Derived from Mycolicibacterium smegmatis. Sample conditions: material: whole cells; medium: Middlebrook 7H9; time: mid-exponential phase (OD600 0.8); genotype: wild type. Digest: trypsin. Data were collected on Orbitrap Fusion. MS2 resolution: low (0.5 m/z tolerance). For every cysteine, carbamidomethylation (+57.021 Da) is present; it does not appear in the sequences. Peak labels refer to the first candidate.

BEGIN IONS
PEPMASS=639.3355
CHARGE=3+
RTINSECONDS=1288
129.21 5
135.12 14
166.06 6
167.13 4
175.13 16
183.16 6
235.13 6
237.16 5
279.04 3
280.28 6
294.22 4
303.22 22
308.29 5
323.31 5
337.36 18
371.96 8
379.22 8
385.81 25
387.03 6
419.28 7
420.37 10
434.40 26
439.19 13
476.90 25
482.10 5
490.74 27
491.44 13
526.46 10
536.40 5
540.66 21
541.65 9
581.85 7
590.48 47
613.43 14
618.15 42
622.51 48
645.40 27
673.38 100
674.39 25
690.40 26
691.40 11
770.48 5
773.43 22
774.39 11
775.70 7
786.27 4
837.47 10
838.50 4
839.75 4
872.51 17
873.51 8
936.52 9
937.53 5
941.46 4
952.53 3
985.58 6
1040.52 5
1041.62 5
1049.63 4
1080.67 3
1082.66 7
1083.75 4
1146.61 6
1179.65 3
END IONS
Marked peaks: 175.13 = y1 | 303.22 = y2 | 690.40 = y7 | 837.47 = y8 | 419.28 = y8++ | 936.52 = y9 | 1049.63 = y10 | 1146.61 = y11 | 622.51 = y12++ | 439.19 = b4 | 536.40 = b5 | 673.38 = b6 | 337.36 = b6++ | 770.48 = b7 | 385.81 = b7++ | 434.40 = b8++ | 490.74 = b9++ | 540.66 = b10++ | 476.90 = b14+++ | 613.43 = y12-H2O++ | 872.51 = y16-H2O++ | 645.40 = a6 | 674.39 = b6 iso1 | 691.40 = y7 iso1 | 838.50 = y8 iso1 | 937.53 = y9 iso1
Best match: GPQRPHPPIVM(ox)GGSGEKR
Probability: 0.99
Elemental formula: C81H134N28O24S
Calculated monoisotopic mass: 1914.9846 Da
Mass error: +0.0 ppm
Share of listed intensity explained: 61%
Precursor neutral mass: 1914.985 Da